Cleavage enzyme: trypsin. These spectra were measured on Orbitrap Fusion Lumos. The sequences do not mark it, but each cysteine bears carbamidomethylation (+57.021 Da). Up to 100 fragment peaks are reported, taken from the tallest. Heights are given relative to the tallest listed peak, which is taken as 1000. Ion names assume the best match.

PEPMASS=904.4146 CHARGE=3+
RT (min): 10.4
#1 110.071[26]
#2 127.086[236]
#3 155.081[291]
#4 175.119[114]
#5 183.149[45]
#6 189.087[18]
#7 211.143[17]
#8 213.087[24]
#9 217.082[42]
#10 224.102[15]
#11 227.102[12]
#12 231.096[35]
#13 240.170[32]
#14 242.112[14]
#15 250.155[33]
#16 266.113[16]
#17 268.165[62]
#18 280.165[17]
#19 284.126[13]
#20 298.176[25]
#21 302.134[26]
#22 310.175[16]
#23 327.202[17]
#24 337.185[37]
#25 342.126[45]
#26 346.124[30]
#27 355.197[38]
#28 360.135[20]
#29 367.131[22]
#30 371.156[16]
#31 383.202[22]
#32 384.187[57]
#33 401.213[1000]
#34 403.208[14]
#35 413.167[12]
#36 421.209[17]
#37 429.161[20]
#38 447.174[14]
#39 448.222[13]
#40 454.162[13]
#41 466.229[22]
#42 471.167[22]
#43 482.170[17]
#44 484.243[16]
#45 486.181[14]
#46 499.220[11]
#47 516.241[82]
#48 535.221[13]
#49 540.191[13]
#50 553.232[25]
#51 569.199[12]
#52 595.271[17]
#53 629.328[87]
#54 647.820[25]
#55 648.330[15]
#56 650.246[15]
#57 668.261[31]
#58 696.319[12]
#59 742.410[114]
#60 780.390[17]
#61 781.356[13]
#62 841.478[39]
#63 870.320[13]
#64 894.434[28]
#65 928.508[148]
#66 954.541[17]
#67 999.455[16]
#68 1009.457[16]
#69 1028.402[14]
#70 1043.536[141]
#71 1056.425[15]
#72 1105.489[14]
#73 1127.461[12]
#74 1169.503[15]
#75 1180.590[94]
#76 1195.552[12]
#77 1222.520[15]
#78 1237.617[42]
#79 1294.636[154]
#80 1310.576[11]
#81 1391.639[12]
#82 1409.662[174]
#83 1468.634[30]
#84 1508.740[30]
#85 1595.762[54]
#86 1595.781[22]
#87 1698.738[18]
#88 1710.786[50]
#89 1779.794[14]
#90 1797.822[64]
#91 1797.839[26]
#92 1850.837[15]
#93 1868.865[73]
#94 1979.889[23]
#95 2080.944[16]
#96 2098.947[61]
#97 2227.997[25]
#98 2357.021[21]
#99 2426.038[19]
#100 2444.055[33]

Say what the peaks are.
| m/z | ion |
|---|---|
| 110.071 | imm H |
| 127.086 | a2 |
| 155.081 | b2 |
| 175.119 | y1 |
| 183.149 | int PL-CO |
| 189.087 | int SE-CO |
| 211.143 | int PL |
| 213.087 | int DP |
| 217.082 | int SE |
| 227.102 | int PE |
| 231.096 | int ET |
| 240.170 | a3 |
| 250.155 | b3-H2O |
| 268.165 | b3 |
| 280.165 | int PLS-H2O |
| 284.126 | int TEA-H2O |
| 298.176 | int PLS |
| 302.134 | int TEA |
| 327.202 | a4 |
| 337.185 | b4-H2O |
| 342.126 | int DPE |
| 346.124 | int SEE |
| 355.197 | b4 |
| 383.202 | y3-H2O |
| 384.187 | y3-NH3 |
| 401.213 | y3 |
| 447.174 | int SEET |
| 466.229 | b5-H2O |
| 484.243 | b5 |
| 499.220 | y4-NH3 |
| 516.241 | y4 |
| 595.271 | b6-H2O |
| 629.328 | y5 |
| 647.820 | y12^2 |
| 696.319 | b7-H2O |
| 742.410 | y6 |
| 841.478 | y7 |
| 928.508 | y8 |
| 999.455 | y19^2 |
| 1043.536 | y9 |
| 1105.489 | y21-H2O^2 |
| 1180.590 | y10 |
| 1237.617 | y11 |
| 1294.636 | y12 |
| 1391.639 | y13-H2O |
| 1409.662 | y13 |
| 1508.740 | y14 |
| 1595.762 | y15 |
| 1710.786 | y16 |
| 1779.794 | y17-H2O |
| 1797.822 | y17 |
| 1850.837 | y18-H2O |
| 1868.865 | y18 |
| 1979.889 | y19-H2O |
| 2080.944 | y20-H2O |
| 2098.947 | y20 |
| 2227.997 | y21 |
| 2357.021 | y22 |
| 2426.038 | y23-H2O |
| 2444.055 | y23 |

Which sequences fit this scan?
GPLSEETEASDSVDGGHDSVILDPER
Conf.: 0.99
Next best: none in contention